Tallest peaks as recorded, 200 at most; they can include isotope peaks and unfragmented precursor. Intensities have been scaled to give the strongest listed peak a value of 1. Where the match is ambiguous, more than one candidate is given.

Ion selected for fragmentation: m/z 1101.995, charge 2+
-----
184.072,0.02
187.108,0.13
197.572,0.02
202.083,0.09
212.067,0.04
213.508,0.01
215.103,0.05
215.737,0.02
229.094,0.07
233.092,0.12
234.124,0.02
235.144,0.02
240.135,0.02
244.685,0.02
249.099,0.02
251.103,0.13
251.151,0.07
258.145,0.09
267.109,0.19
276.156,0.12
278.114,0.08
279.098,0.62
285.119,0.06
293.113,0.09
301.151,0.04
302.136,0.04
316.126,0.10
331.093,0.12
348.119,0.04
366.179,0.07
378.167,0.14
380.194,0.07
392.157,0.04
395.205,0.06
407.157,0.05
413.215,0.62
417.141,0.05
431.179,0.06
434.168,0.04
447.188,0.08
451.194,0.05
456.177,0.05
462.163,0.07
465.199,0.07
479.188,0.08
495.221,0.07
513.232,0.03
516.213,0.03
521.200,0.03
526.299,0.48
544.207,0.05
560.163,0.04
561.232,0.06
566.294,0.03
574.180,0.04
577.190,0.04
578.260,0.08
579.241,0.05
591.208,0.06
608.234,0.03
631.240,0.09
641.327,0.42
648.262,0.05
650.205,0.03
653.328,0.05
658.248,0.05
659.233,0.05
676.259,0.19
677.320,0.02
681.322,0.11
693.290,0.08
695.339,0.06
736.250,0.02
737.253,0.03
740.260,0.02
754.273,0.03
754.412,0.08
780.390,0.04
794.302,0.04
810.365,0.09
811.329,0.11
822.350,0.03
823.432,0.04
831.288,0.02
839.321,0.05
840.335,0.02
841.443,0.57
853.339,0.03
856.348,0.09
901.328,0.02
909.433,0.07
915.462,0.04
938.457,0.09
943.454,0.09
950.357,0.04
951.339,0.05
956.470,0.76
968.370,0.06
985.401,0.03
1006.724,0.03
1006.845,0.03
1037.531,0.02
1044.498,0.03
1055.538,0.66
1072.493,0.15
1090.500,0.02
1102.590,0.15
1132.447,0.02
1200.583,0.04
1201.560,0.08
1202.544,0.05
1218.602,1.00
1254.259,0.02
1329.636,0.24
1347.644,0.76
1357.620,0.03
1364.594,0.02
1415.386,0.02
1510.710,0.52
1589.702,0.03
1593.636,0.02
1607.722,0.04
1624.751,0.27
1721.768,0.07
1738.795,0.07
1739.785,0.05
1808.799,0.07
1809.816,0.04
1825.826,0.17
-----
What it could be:
  YDVSNNYEYVDSIDLHEK (near certain)
Elemental formula: C97H139N23O36
Calculated mass: 2201.9753 Da
Share of listed intensity explained: 77%
Backbone bonds with an ion: 15 of 17
From protein: Eukaryotic translation initiation factor 3 subunit I (TIF34, P40217)
Residues: 180-197
Precursor neutral mass: 2201.975 Da
Residues whose order the peaks leave open: Y1-D2, E17-K18
Labelled peaks: 184.07 -> internal SN-H2O, 187.11 -> internal VS, 202.08 -> internal SN, 215.10 -> internal DV, 229.09 -> internal NN, 249.10 -> internal HE-H2O, 251.10 -> a2, 251.15 -> internal LH, 258.15 -> y2-H2O, 267.11 -> internal HE, 276.16 -> y2, 278.11 -> internal NY, 279.10 -> b2, 293.11 -> internal YE, 301.15 -> internal VSN, 302.14 -> internal DVS, 316.13 -> internal SNN, 366.18 -> internal DLH, 378.17 -> b3, 380.19 -> internal LHE, 392.16 -> internal NNY, 395.21 -> y3-H2O, 407.16 -> internal NYE, 413.22 -> y3, 431.18 -> internal DSID, 447.19 -> b4-H2O, 456.18 -> internal YEY, 465.20 -> b4, 479.19 -> internal SNNY, 495.22 -> internal DLHE, 521.20 -> internal NNYE, 526.30 -> y4, 561.23 -> b5-H2O, 579.24 -> b5, 641.33 -> y5, 676.26 -> b6-NH3, 693.29 -> b6, 754.41 -> y6, 823.43 -> y7-H2O, 839.32 -> b7-NH3, 841.44 -> y7, 856.35 -> b7, 938.46 -> y8-H2O, 956.47 -> y8, 968.37 -> b8-NH3, 1037.53 -> y9-H2O, 1055.54 -> y9, 1200.58 -> y10-H2O, 1218.60 -> y10, 1329.64 -> y11-H2O, 1347.64 -> y11, 1510.71 -> y12, 1607.72 -> y13-NH3, 1624.75 -> y13, 1721.77 -> y14-NH3, 1738.80 -> y14, 1739.79 -> y14 M+1, 1808.80 -> y15-NH3, 1809.82 -> y15-NH3 M+1, 1825.83 -> y15

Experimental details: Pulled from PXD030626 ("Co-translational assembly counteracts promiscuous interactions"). Sample organism: Saccharomyces cerevisiae. Recorded for this sample: material: affinity pull-down eluate. The protease used was trypsin. Acquisition was done on Orbitrap Fusion Lumos. The software merged each recognised isotope cluster into one peak at charge 1.